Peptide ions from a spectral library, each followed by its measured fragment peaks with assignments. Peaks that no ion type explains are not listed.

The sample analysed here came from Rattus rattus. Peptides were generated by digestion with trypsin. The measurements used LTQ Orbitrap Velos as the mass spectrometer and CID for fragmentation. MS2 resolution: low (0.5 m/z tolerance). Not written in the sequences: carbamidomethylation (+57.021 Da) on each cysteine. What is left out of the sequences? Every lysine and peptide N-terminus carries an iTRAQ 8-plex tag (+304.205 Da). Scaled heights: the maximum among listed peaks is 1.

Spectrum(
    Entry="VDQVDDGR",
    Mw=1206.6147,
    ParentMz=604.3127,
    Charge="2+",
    data=[(175.21, 0.06, "y1"), (215.17, 0.10, "y2-NH3"), (232.26, 1.00, "y2"), (329.37, 0.31, "y3-H2O"), (347.32, 0.28, "y3"), (404.44, 0.22, "b1"), (405.46, 0.05, "b1 isotope"), (445.33, 0.06, "y4-NH3"), (462.31, 0.07, "y4"), (491.40, 0.05, "a2"), (519.31, 0.69, "b2"), (520.37, 0.09, "b2 isotope"), (543.31, 0.11, "y5-H2O"), (647.54, 0.10, "b3"), (689.55, 0.27, "y6"), (690.61, 0.13, "y6 isotope"), (746.57, 0.04, "b4"), (804.57, 0.09, "y7"), (805.59, 0.03, "y7 isotope"), (861.60, 0.12, "b5"), (862.57, 0.07, "b5 isotope"), (976.60, 0.25, "b6"), (977.54, 0.12, "b6 isotope")]
)
ID confidence: confident, 99%

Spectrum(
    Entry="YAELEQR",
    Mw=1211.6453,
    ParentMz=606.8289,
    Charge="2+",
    data=[(175.11, 0.10, "y1"), (286.29, 0.16, "y2-NH3"), (303.26, 0.68, "y2"), (432.31, 0.10, "y3"), (440.43, 0.19, "a1"), (468.33, 0.52, "b1"), (469.32, 0.13, "b1 isotope"), (539.37, 0.10, "b2"), (545.31, 0.49, "y4"), (546.27, 0.10, "y4 isotope"), (656.50, 0.09, "y5-H2O"), (668.39, 0.40, "b3"), (669.48, 0.10, "b3 isotope"), (674.46, 0.21, "y5"), (675.55, 0.12, "y5 isotope"), (745.46, 1.00, "y6"), (746.47, 0.24, "y6 isotope"), (781.55, 0.21, "b4"), (1038.48, 0.14, "b6"), (1039.67, 0.06, "b6 isotope")]
)
ID confidence: confident, 99%

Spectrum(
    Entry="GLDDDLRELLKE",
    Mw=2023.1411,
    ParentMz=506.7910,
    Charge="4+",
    data=[(148.03, 0.03, "y1"), (290.79, 0.06, "y2^2+"), (362.32, 0.03, "b1"), (475.42, 0.03, "b2"), (546.52, 0.03, "y6^2+"), (580.42, 0.20, "y2"), (581.40, 0.03, "y2 isotope"), (610.01, 0.17, "b8^2+"), (626.58, 1.00, "b11^3+"), (660.62, 0.03, "y8^2+"), (666.57, 0.31, "b9^2+"), (693.54, 0.02, "y3"), (723.12, 0.13, "b10^2+"), (775.74, 0.03, "y10^2+"), (820.51, 0.02, "b5")]
)
ID confidence: confident, 99%